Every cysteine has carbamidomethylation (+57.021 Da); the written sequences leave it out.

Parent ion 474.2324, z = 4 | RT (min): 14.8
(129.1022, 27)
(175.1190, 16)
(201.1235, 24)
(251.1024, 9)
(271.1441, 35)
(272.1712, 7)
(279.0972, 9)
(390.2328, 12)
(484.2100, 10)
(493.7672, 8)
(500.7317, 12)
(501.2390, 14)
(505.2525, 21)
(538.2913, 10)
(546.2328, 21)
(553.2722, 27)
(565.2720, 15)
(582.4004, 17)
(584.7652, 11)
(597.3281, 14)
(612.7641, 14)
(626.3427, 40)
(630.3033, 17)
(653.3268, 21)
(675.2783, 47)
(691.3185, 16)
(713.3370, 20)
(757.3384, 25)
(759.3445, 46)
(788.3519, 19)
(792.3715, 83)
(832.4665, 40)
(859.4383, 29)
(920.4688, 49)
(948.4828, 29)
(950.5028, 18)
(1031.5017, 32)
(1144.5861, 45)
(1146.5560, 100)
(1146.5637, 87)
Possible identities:
1) YDIENLPEKTDADKDK | 90%
PTMs: none; Formula: C81H128N20O32; Precursor error: +0.1 ppm; Share of listed intensity explained: 33%; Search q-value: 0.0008; Source protein: TMEM205-like domain-containing protein (CHLRE_11g477500v5, A0A2K3D8G1); Location: 241-256; Taxon: Chlamydomonas reinhardtii; Order not fixed by the main ion series: Y1-D2, I3-L6, P7-E8, D11-A12, K14-K16
Identified fragments:
- 129.1022: y1-H2O
- 251.1024: a2
- 279.0972: b2
- 390.2328: y3
- 505.2525: y4
- 565.2720: y10-NH3^2
- 691.3185: y6
- 792.3715: y7
- 920.4688: y8
- 1031.5017: y9-H2O
- 1146.5637: y10

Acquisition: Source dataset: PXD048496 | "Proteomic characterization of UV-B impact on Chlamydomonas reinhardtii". Material from Chlamydomonas reinhardtii was analysed. Sample conditions: material: cells, membrane-enriched pellet; treatment: UV-B; time: 16 h; medium: High Salt Medium. Digest: trypsin. Tandem mass spectra were obtained on Q Exactive HF.